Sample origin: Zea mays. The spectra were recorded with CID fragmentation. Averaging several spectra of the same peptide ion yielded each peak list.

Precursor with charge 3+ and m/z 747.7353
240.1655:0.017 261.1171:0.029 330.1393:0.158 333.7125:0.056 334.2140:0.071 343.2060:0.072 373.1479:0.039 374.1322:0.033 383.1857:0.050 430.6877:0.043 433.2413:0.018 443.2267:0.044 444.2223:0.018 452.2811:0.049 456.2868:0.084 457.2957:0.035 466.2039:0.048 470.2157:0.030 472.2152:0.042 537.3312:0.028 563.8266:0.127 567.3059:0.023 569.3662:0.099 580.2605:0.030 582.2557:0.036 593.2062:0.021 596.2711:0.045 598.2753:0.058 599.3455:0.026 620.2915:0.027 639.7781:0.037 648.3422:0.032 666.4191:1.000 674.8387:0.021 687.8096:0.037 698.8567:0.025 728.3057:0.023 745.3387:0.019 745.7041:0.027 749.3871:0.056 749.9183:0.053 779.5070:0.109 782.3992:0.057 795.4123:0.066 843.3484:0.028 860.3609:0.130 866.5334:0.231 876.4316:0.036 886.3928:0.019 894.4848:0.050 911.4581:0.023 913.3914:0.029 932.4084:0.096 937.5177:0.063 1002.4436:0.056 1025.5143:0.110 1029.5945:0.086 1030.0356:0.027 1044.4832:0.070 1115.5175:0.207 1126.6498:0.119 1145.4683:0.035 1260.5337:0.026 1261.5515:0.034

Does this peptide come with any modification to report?
No, nothing to report.

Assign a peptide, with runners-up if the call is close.
IAPGLDSQFDAPYSLPLLAPR [99%]

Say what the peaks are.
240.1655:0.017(?) 261.1171:0.029(internal PY) 330.1393:0.158(?) 333.7125:0.056(y6^2) 334.2140:0.071(?) 343.2060:0.072(y3) 373.1479:0.039(?) 374.1322:0.033(?) 383.1857:0.050(internal PGLD) 430.6877:0.043(?) 433.2413:0.018(?) 443.2267:0.044(?) 444.2223:0.018(?) 452.2811:0.049(b5) 456.2868:0.084(y4) 457.2957:0.035(y4 13C) 466.2039:0.048(?) 470.2157:0.030(internal PGLDS) 472.2152:0.042(?) 537.3312:0.028(?) 563.8266:0.127(y10^2) 567.3059:0.023(b6) 569.3662:0.099(y5) 580.2605:0.030(?) 582.2557:0.036(?) 593.2062:0.021(?) 596.2711:0.045(?) 598.2753:0.058(internal PGLDSQ) 599.3455:0.026(y11^2) 620.2915:0.027(?) 639.7781:0.037(?) 648.3422:0.032(y12-NH3^2) 666.4191:1.000(y6) 674.8387:0.021(?) 687.8096:0.037(?) 698.8567:0.025(?) 728.3057:0.023(?) 745.3387:0.019(?) 745.7041:0.027(?) 749.3871:0.056(?) 749.9183:0.053(?) 779.5070:0.109(y7) 782.3992:0.057(b8) 795.4123:0.066(?) 843.3484:0.028(?) 860.3609:0.130(?) 866.5334:0.231(y8) 876.4316:0.036(?) 886.3928:0.019(?) 894.4848:0.050(?) 911.4581:0.023(b9-H2O) 913.3914:0.029(?) 932.4084:0.096(?) 937.5177:0.063(?) 1002.4436:0.056(?) 1025.5143:0.110(?) 1029.5945:0.086(y9) 1030.0356:0.027(?) 1044.4832:0.070(b10) 1115.5175:0.207(b11) 1126.6498:0.119(y10) 1145.4683:0.035(?) 1260.5337:0.026(?) 1261.5515:0.034(?)

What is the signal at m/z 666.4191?
Assignment for m/z 666.4191: y6, i.e. the last 6 residues (PLLAPR), charge 1+.